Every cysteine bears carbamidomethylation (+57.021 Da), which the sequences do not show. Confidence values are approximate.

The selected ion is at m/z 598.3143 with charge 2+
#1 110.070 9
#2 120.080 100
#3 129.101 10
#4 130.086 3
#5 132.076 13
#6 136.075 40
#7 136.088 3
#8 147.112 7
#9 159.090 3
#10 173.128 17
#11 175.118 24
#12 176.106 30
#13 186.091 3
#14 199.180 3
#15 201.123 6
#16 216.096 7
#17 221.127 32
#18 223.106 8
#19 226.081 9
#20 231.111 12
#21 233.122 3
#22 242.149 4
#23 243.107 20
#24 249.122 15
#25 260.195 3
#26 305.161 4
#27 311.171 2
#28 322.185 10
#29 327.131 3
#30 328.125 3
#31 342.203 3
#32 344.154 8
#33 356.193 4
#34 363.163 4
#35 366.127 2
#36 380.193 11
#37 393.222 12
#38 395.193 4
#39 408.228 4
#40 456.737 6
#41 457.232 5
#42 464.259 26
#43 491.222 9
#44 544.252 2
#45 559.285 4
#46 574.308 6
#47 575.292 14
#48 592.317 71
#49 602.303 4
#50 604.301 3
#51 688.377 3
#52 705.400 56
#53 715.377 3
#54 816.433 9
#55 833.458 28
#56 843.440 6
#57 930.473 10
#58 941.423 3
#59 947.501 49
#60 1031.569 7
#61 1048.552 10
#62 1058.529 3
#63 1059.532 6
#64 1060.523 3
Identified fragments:
175.118 y1+
322.185 y2+
393.222 y3+
464.259 y4+
592.317 y5+
705.400 y6+
833.458 y7+
947.501 y8+
1048.552 y9+
249.122 b2+
363.163 b3+
491.222 b4+
604.301 b5+
305.161 y2-NH3+
575.292 y5-NH3+
688.377 y6-NH3+
816.433 y7-NH3+
930.473 y8-NH3+
231.111 b2-H2O+
221.127 a2+
216.096 internal-TN
242.149 internal-QI
243.107 internal-NQ
344.154 internal-TNQ
356.193 internal-NQI
120.080 immonium F
Interpretation: FTNQIQAAFR - 0.90
Modifications: none
Precursor mass error: -0.4 ppm
Cleavages seen: 9 of 9
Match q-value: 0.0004

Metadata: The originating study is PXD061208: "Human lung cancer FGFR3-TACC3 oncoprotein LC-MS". Origin (species): Homo sapiens. The study looks for interaction partners that may mediate oncogenesis driven by the FGFR3-TACC3 fusion in lung cancer. FLAG immunoprecipitates from A549 cells expressing FGFR3 or one of two FGFR3-TACC3 fusion variants (FTS, FTL) were analysed by label-free quantitative proteomics. Experimental condition: strain: A549; material: cell lysate immunoprecipitate; extract: anti-FLAG immunoprecipitation. enzyme=trypsin. Instrument: Orbitrap Exploris 480, HCD.